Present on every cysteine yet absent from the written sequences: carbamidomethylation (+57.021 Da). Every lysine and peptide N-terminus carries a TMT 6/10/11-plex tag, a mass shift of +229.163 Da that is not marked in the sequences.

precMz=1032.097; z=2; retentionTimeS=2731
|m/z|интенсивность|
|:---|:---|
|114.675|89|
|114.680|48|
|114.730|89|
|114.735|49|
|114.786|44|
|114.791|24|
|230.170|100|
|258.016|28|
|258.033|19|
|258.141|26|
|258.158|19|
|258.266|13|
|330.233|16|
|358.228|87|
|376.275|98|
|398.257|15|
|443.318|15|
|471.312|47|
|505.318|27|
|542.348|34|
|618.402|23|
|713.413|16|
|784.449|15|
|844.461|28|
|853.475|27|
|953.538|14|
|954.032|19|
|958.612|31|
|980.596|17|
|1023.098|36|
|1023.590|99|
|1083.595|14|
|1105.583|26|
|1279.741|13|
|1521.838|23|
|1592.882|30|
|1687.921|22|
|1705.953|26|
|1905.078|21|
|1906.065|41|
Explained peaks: 376.275 y(1) +K, 505.318 y(2) +E, 618.402 y(3) +L, 958.612 y(7), 1279.741 y(10) +GLE[Cation:Na], 1521.838 y(13) +GNA, 1592.882 y(14) +A, 1705.953 y(15) +I, 358.228 b(1) +Q, 471.312 b(2) +I, 542.348 b(3) +A, 713.413 b(5) +GN, 784.449 b(6) +A, 1105.583 b(9) +GLE[Cation:Na], 1687.921 b(15), 330.233 a(1), 443.318 a(2), 1023.098 p-H2O²⁺, 1023.590 p-NH3²⁺, 230.170 tag ion
Sequence: QIAGNAGLEGAIVLEK plus a sodium ion in place of a proton (+21.982 Da), site not determined
Conf.: 0.90
Protein match: Chaperonin GroEL (groL, A0A6P1ZMB9) | Residues: 452-467 | Taxon: Oceanidesulfovibrio marinus | Observed mass: 2062.179 Da

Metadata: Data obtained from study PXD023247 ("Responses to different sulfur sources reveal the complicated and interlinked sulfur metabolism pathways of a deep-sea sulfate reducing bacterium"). Sample origin: Oceanidesulfovibrio marinus. Sample conditions: run type: fraction series; strain: CS1; material: cells. Enzyme: trypsin. Run on Q Exactive Plus, fragmented with HCD.